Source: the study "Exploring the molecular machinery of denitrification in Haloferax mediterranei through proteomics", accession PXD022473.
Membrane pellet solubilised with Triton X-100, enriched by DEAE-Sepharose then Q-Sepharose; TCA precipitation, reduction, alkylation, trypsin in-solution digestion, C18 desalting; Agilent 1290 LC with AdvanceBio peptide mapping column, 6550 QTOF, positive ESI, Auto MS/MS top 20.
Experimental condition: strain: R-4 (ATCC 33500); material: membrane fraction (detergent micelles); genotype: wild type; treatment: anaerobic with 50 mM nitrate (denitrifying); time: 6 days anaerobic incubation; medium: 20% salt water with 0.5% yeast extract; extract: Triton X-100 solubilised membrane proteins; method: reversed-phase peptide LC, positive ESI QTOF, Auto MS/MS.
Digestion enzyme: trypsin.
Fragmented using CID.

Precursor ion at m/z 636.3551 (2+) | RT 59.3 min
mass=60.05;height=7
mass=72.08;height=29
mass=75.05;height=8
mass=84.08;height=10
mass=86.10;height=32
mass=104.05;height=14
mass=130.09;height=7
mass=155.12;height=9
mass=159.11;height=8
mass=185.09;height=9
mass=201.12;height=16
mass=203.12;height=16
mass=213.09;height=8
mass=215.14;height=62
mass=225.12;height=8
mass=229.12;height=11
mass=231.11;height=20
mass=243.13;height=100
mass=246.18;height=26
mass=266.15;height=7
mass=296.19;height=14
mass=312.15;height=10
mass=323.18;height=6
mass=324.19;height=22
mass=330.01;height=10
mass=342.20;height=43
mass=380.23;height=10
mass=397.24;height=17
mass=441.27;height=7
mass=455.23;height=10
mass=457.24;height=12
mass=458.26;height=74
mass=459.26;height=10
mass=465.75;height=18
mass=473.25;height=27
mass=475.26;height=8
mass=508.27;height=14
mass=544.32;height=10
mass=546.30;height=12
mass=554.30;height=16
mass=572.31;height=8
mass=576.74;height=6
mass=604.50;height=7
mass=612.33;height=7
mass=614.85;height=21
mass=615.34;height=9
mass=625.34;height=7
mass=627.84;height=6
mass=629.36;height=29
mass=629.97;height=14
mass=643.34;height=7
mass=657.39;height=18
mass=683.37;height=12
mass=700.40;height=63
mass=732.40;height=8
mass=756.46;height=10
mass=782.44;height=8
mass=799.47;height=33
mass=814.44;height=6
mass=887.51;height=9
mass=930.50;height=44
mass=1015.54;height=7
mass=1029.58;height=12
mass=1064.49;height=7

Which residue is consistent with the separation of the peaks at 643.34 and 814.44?
Gap of 171.10 observed, consistent with residue mass 171.10 for lysine (K) with carbamylation.

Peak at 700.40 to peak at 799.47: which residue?
They sit 99.07 apart, and that matches valine (V) (residue mass 99.07).

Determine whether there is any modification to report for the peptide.
Yes, specifically carbamylation on K7.

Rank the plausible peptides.
ELVMVAK(+43.01)PDVK
Estimated confidence: 0.90
Also possible: none close

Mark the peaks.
{"246.18": "y_2+", "458.26": "y_4+", "629.36": "y_5+", "700.40": "y_6+", "799.47": "y_7+", "930.50": "y_8+", "465.75": "y_8++", "1029.58": "y_9+", "243.13": "b_2+", "342.20": "b_3+", "473.25": "b_4+", "572.31": "b_5+", "643.34": "b_6+", "814.44": "b_7+", "130.09": "y_1-NH3+", "612.33": "y_5-NH3+", "683.37": "y_6-NH3+", "782.44": "y_7-NH3+", "457.24": "y_8-NH3++", "324.19": "b_3-H2O+", "455.23": "b_4-H2O+", "554.30": "b_5-H2O+", "625.34": "b_6-H2O+", "215.14": "a_2+", "627.84": "prec-NH3++", "185.09": "PD-CO internal", "213.09": "PD internal", "312.15": "PDV internal", "72.08": "imm. V", "84.08": "imm. K-NH3", "86.10": "imm. L/I", "104.05": "imm. M"}

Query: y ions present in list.
y2, y4, y5, y6, y7, y8 and y9.

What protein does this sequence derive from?
Serine protease (HFX_6076, I3RAE3), residues 16 to 26.